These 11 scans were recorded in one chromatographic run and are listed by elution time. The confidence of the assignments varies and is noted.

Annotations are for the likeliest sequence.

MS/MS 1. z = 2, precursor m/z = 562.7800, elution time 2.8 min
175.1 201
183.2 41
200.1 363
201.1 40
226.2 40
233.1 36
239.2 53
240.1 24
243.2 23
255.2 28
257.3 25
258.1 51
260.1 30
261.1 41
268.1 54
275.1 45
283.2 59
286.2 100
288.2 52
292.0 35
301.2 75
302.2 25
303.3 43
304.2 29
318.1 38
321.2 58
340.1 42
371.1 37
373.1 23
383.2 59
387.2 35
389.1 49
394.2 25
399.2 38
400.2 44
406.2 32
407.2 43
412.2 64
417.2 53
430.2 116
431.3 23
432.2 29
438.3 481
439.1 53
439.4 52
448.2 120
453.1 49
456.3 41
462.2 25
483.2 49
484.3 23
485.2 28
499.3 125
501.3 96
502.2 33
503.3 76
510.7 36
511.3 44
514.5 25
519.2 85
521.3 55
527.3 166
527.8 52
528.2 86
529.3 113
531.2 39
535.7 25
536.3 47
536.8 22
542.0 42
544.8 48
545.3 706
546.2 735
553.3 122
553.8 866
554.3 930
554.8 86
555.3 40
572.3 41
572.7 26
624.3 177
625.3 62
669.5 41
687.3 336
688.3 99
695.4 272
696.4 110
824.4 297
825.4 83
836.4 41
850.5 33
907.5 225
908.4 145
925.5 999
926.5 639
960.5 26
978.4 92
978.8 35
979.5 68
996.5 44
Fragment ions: y8 = 925.5; prec-H2O^2 = 553.8; y8+i = 926.5; y3 = 438.3; b2 = 200.1; b7 = 687.3; y7 = 824.4; y6 = 695.4; y8-H2O = 907.5; y5 = 624.3; y9^2 = 527.3; y4 = 553.3; b4 = 430.2; y6+i = 696.4; b7+i = 688.3; b5 = 501.3; b9 = 978.4; y7+i = 825.4; b3 = 301.2; b4-H2O = 412.2; y5+i = 625.3; b3-H2O = 283.2; y2-NH3 = 258.1; y4-NH3 = 536.3; y2 = 275.1; b6 = 572.3; b2-NH3 = 183.2; b5+i = 502.2; b8 = 850.5; b9-H2O = 960.5; b4+i = 431.3
Proposed sequence: AKTEAADYQK
Chance of being right: 0.99
Close rivals: -

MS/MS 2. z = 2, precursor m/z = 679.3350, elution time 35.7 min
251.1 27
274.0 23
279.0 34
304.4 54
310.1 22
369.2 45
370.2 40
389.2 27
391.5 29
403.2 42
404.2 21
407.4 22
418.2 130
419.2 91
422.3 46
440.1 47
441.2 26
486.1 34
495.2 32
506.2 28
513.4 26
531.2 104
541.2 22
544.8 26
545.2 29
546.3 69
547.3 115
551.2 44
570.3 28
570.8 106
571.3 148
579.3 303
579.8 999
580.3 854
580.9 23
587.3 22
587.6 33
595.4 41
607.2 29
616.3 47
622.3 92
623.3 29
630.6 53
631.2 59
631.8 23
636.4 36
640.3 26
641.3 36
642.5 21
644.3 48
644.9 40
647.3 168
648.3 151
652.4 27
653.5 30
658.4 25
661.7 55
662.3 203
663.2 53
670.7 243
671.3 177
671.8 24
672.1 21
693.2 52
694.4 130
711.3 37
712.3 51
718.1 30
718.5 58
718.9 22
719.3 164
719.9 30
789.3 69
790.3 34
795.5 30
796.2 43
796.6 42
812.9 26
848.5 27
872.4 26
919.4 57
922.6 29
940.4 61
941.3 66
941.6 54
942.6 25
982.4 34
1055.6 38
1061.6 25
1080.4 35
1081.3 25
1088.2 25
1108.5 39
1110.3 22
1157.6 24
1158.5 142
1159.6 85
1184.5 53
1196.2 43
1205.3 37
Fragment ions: y11^2 = 579.8; y5 = 647.3; b8-NH3 = 694.4; y3 = 418.2; y10^2 = 531.2; b7-H2O = 622.3; y7 = 789.3; y4 = 546.3; b10 = 940.4; b5-H2O = 422.3; b4 = 369.2; b6-H2O = 551.2; b8 = 711.3; y7+i = 790.3; b7-H2O+i = 623.3; b7 = 640.3; y11 = 1157.6
Proposed sequence: SIPAAEAATQNER
Chance of being right: 0.99
Close rivals: -

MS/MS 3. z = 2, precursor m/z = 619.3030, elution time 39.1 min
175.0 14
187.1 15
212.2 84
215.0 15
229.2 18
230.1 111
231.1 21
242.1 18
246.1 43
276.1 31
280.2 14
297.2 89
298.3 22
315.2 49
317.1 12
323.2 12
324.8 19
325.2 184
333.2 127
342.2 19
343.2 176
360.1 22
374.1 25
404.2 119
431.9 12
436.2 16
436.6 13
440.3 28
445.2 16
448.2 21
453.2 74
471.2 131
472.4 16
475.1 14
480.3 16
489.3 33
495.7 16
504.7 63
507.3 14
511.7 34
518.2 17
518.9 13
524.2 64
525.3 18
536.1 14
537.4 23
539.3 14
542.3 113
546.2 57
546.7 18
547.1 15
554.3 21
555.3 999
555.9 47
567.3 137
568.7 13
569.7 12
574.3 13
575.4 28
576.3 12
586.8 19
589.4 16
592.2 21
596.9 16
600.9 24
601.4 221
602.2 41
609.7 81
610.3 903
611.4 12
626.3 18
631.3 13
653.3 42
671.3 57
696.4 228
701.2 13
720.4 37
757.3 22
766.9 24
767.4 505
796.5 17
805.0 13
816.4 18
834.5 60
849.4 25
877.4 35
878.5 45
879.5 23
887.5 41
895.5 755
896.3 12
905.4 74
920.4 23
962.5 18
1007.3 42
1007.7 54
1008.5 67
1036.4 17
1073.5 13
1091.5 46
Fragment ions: y10^2 = 555.3; prec-H2O^2 = 610.3; y8 = 895.5; y7 = 767.4; y6 = 696.4; b4-H2O = 325.2; b4 = 343.2; y5 = 567.3; b5 = 471.2; y3 = 333.2; y4 = 404.2; b6 = 542.3; b3 = 230.1; b3-H2O = 212.2; b9 = 905.4; b5-H2O = 453.2; y9 = 1008.5; b6-H2O = 524.2; b8 = 834.5; b7 = 671.3; y8-NH3 = 878.5; b7-H2O = 653.3; b9-H2O = 887.5; y2 = 276.1; y8-NH3+i = 879.5; y8^2 = 448.2
Proposed sequence: GATIQAEYAGEK
Chance of being right: 0.99
Close rivals: -

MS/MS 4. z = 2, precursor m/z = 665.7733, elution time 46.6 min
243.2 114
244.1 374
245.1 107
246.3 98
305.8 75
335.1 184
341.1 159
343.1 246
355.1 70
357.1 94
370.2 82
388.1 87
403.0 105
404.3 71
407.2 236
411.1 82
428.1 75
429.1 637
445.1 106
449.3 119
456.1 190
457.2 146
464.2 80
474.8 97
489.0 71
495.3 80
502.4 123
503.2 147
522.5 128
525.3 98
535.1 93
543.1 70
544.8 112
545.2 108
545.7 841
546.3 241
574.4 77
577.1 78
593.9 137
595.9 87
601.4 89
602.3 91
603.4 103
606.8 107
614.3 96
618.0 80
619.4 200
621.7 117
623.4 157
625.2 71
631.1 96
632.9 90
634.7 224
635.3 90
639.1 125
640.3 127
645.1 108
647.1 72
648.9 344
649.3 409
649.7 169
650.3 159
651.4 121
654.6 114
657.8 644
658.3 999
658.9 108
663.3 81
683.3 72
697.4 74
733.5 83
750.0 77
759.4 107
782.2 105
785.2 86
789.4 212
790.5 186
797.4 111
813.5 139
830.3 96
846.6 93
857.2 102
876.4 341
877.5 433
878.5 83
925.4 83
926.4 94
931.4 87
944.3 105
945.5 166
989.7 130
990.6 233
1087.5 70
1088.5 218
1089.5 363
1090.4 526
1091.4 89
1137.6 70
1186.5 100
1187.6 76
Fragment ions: y2 = 244.1; y3 = 407.2; y8 = 1088.5; b2 = 243.2; y8^2 = 544.8; y6 = 797.4; b3 = 403.0; b5-H2O = 663.3; b8 = 1087.5
Proposed sequence: LEC[Carbamidomethyl]MM[Oxidation]QDYPK
Chance of being right: 0.85
Close rivals: LEC[Carbamidomethyl]M[Oxidation]MQDYPK (prob. 0.05)

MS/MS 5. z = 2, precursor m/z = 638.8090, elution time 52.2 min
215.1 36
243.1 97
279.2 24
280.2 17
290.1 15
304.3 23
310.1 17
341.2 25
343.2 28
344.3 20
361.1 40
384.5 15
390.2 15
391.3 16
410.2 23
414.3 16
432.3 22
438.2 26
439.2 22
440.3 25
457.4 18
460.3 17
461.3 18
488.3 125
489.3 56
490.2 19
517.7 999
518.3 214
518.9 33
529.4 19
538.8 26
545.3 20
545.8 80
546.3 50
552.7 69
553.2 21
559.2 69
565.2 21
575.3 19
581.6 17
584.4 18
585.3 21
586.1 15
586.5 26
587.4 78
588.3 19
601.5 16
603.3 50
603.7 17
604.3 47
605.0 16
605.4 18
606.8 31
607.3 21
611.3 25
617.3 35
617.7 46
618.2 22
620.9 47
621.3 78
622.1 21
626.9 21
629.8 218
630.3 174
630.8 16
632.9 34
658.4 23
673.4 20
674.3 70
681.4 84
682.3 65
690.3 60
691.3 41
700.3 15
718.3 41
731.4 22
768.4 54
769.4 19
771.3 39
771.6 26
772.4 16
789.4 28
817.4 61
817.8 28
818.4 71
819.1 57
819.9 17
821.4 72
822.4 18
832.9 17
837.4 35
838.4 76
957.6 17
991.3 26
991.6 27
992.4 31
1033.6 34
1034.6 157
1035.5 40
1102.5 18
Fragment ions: prec-H2O^2 = 629.8; y4 = 488.3; y7 = 821.4; y6 = 674.3; y5 = 559.2; a7 = 690.3; b6 = 603.3; b7 = 718.3; b8-H2O = 771.3; b8 = 789.4; b4 = 343.2; b5-H2O = 438.2; y2 = 304.3; b6-H2O = 585.3; y7+i = 822.4
Proposed sequence: ATIGLM[Oxidation]DAPSER
Chance of being right: 0.99
Close rivals: -

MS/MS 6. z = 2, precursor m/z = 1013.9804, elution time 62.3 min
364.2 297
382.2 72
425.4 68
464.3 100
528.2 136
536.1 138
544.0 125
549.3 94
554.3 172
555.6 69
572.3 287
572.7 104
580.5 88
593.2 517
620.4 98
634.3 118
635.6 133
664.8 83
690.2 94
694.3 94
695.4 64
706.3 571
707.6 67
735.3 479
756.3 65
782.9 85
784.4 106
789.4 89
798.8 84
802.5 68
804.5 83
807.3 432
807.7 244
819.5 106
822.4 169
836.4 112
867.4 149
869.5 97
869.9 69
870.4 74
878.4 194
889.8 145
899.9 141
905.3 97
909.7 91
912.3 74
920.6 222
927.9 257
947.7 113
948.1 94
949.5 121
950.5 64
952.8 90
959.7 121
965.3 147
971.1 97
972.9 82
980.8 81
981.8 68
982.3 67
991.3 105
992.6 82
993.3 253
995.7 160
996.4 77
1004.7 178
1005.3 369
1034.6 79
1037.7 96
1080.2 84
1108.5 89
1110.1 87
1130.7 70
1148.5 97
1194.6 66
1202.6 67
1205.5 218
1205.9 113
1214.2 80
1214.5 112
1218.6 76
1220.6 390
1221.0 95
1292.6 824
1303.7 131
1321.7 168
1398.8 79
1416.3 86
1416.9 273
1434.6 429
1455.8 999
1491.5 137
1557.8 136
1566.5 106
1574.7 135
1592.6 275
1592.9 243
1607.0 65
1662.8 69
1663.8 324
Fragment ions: y14 = 1455.8; y13 = 1292.6; y7 = 706.3; y6 = 593.2; b6 = 735.3; y8 = 807.3; b13 = 1434.6; b11 = 1220.6; prec-H2O^2 = 1005.3; b16 = 1663.8; y3 = 364.2; b5 = 572.3; y15 or b15 = 1592.6; y17^2 = 927.9; b9 = 993.3; y9 = 920.6; y12 = 1205.5; b5-H2O = 554.3; b7 = 822.4; b12 = 1321.7; y5 = 536.1; b15-H2O or y15-H2O = 1574.7; b12-H2O = 1303.7; y11 = 1148.5; y8-H2O = 789.4; b7-H2O = 804.5; y10 = 1034.6; y11-H2O = 1130.7; b11-H2O = 1202.6
Proposed sequence: TAVYHYSGNNITLGTAC[Carbamidomethyl]GK
Chance of being right: 0.99
Close rivals: -

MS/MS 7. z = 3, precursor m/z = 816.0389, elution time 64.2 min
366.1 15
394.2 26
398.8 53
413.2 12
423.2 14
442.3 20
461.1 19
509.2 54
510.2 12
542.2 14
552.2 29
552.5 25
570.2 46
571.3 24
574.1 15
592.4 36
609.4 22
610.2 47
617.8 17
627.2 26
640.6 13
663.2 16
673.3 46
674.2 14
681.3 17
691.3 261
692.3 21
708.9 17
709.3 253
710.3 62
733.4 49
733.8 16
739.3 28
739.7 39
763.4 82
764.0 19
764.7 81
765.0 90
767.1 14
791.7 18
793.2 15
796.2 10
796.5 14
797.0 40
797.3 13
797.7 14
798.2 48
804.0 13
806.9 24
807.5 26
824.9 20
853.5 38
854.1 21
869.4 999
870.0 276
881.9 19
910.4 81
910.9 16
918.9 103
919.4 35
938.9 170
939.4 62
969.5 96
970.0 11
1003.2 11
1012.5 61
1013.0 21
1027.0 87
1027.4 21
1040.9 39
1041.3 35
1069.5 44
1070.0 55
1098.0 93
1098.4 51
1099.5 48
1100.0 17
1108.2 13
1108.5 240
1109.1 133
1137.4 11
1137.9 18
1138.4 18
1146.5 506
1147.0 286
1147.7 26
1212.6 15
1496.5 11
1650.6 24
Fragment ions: y16^2 = 869.4; b6-H2O = 691.3; b6 = 709.3; y20^2 = 1108.5; y17^2 = 918.9; y18^2 = 969.5; y19^2 = 1027.0; y14^2 = 763.4; y17-H2O^2 or y17-NH3^2 = 910.4; b6+i = 710.3; b4 = 509.2; b5 = 610.2; b5-H2O = 592.4; b3 = 394.2; b6-H2O+i = 692.3; y4 = 442.3; b4+i = 510.2
Proposed sequence: TEYDTVPDPDAEVKEGEEPPTK
Chance of being right: 0.90
Close rivals: -

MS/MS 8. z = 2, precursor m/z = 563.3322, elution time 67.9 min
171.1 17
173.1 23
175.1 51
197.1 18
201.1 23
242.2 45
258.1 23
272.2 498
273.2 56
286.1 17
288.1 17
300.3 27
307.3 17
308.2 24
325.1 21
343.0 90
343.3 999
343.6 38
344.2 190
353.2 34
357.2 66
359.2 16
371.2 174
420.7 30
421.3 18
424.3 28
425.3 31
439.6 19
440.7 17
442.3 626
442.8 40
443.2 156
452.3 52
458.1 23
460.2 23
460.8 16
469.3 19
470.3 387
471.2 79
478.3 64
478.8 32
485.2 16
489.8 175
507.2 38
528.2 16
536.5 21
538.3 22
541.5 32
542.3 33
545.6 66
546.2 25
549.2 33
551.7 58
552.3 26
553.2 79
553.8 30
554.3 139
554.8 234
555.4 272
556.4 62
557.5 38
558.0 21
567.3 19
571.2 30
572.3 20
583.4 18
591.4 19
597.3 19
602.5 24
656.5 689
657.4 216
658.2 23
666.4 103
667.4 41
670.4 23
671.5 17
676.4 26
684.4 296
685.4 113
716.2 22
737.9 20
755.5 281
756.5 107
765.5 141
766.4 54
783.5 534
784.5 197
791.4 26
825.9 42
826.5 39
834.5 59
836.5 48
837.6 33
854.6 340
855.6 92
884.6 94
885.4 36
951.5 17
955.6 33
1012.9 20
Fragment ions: y3 = 343.3; y6 = 656.5; y4 = 442.3; b8 = 783.5; y2 = 272.2; b5 = 470.3; b9 = 854.6; b7 = 684.4; y7 = 755.5; y5 = 555.4; y6+i = 657.4; b8+i = 784.5; b4 = 371.2; b8-H2O = 765.5; prec-H2O^2 = 554.3; b7+i = 685.4; y7+i = 756.5; b7-H2O = 666.4; y8 = 884.6; b9+i = 855.6; b5+i = 471.2; y5+i = 556.4; b8-H2O+i = 766.4; b5-H2O = 452.3; y1 = 175.1; b9-H2O = 836.5; b3 = 242.2; b7-H2O+i = 667.4; a9 = 826.5; b4-H2O = 353.2; y9 = 955.6; b9-H2O+i = 837.6; y4-NH3 = 425.3; b6 = 571.2; y4-H2O = 424.3
Proposed sequence: LGAEVTLVAPR
Chance of being right: 0.99
Close rivals: -

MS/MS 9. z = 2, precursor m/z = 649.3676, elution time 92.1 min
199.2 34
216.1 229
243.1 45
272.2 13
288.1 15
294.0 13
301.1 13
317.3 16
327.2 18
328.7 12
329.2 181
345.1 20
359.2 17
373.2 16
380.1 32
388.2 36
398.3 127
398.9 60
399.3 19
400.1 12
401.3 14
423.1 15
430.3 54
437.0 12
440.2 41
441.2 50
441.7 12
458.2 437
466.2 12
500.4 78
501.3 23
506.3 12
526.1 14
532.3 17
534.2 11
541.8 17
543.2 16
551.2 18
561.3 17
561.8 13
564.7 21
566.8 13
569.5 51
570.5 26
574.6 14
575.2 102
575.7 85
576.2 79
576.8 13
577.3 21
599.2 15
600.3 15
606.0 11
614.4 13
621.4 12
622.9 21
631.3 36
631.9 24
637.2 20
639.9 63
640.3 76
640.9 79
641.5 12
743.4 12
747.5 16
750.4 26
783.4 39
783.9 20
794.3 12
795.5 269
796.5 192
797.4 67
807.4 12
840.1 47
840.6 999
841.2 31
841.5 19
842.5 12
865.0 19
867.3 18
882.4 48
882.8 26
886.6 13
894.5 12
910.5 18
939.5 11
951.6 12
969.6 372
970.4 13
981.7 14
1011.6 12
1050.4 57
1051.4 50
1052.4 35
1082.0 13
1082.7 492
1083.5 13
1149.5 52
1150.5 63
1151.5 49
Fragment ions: y8 = 840.6; y10 = 1082.7; b4 = 458.2; y9 = 969.6; b2 = 216.1; b3 = 329.2; b7 = 797.4; a4 = 430.3; b4-NH3 = 441.2; y2-NH3 = 243.1; b4-H2O = 440.2; y4 = 388.2; b2-NH3 = 199.2; y5 = 501.3; y10+i = 1083.5
Proposed sequence: SQLEPELLAGLK
Chance of being right: 0.99
Close rivals: -

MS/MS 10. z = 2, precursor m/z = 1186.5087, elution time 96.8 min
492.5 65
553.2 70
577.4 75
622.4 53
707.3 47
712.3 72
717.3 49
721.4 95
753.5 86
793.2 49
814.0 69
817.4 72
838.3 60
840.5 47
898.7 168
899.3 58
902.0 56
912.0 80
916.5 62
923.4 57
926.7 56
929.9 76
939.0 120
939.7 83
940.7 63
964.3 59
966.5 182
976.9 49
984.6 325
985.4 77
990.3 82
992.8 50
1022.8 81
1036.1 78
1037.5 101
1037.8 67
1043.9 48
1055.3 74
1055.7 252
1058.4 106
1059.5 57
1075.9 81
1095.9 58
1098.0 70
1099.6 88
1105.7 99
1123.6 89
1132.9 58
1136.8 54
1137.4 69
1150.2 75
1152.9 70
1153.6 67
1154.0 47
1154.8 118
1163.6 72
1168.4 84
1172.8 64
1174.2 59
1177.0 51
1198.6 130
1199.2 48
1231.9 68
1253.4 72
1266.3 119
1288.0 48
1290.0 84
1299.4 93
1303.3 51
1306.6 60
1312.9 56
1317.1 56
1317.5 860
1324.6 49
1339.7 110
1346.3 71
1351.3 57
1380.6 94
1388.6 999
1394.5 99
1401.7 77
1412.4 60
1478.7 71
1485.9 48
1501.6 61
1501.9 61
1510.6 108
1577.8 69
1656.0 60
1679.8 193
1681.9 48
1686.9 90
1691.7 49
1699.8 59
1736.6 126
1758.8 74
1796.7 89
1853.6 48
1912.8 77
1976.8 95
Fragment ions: y11 = 1388.6; y10 = 1317.5; b9 = 984.6; b10 = 1055.7; b9-H2O = 966.5; b10-H2O = 1037.5; y8 = 1105.7; y15 = 1796.7; y7 = 990.3; b11 = 1152.9; y12 = 1501.6; y14 = 1699.8; y14-H2O = 1681.9
Proposed sequence: IFEEGPPTIAPDDTFC[Carbamidomethyl]EM[Oxidation]MR
Chance of being right: 0.45
Close rivals: IFEEGPPTIAPDDTFC[Carbamidomethyl]EMM[Oxidation]R (prob. 0.45)

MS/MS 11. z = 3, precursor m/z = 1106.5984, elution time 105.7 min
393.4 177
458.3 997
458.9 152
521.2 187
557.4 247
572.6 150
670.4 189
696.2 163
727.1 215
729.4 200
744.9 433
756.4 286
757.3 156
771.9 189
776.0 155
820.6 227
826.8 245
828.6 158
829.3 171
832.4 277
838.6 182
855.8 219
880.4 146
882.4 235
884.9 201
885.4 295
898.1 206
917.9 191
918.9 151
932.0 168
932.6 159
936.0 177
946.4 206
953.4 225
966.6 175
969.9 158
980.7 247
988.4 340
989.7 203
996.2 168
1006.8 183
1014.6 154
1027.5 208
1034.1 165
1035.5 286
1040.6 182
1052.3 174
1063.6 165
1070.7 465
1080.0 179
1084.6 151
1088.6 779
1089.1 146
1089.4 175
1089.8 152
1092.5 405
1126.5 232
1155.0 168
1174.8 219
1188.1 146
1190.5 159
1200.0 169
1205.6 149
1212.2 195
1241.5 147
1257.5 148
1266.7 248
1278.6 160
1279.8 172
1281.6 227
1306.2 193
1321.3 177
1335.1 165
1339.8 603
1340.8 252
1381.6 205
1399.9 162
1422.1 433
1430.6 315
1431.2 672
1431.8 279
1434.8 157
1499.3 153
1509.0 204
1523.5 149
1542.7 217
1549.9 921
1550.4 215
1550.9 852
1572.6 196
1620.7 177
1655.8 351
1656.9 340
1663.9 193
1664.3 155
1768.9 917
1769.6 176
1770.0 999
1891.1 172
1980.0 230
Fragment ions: y4 = 458.3; y16 = 1549.9; b20 = 1768.9; b32^2 = 1431.2; y14 = 1339.8; b19 = 1655.8; b19+i = 1656.9; b9 or y7 = 756.4; y14+i = 1340.8; y5 = 557.4; b11-H2O = 882.4; b29^2 or y27^2 = 1281.6; b18 = 1542.7; y15^2 = 727.1; b20^2 = 884.9; b18^2 = 771.9; y14^2 = 670.4; b19^2 = 828.6; y15-H2O = 1434.8
Proposed sequence: AGDADAAALGSATQLTGALLPLPAASSAVQAVPITK
Chance of being right: 0.90
Close rivals: -

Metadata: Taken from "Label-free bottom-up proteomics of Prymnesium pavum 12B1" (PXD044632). Taxon: Prymnesium parvum. Sample conditions: strain: 12B1; material: lyophilized cell pellet; extract: tryptic peptides (urea/SDS lysate). Proteolysis was carried out with trypsin. Spectra from Orbitrap Fusion, fragmentation method CID. The fragment scans are low resolution (about ±0.5 m/z).